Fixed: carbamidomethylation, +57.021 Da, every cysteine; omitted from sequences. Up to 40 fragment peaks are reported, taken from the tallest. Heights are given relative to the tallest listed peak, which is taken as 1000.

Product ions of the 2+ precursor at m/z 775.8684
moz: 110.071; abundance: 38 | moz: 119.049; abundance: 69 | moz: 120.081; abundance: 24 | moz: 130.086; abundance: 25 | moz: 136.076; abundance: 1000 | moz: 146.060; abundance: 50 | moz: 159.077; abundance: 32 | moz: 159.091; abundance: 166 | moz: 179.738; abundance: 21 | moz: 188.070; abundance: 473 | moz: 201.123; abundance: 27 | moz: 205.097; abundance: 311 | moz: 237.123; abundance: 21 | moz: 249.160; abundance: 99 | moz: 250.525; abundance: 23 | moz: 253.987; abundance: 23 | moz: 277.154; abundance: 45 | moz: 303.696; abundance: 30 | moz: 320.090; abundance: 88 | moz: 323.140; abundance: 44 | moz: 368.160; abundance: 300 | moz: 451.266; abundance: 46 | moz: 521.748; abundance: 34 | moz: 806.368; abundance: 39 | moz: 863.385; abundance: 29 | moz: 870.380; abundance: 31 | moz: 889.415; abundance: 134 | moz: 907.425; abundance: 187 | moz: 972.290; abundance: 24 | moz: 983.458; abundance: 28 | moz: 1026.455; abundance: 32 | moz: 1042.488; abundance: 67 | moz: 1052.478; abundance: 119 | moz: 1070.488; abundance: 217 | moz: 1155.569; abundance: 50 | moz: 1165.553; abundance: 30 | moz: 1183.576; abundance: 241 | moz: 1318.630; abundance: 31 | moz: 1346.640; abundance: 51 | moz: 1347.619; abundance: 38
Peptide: FGLPEFFTPFYW (85%); or none of these (15%)
Modifications: none; Formula: C83H99N13O17; Matched intensity: 49%; Protein: Zinc finger protein 19 (ZNF19, P17023); Position in protein: 447-458
Ions assigned: [(120.081, "immonium F"), (136.076, "immonium Y"), (159.091, "immonium W"), (205.097, "b2"), (368.160, "y2"), (1165.553, "b10-H2O"), (1183.576, "b10"), (1346.640, "b11")]

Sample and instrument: Sample: Homo sapiens. Conditions of this sample: material: nuclear extract; genotype: doxycycline-inducible 3xFlag-VCX3A; extract: anti-Flag immunoprecipitate. The enzyme used for digestion was trypsin. The measurements used Q Exactive HF as the mass spectrometer and HCD for fragmentation.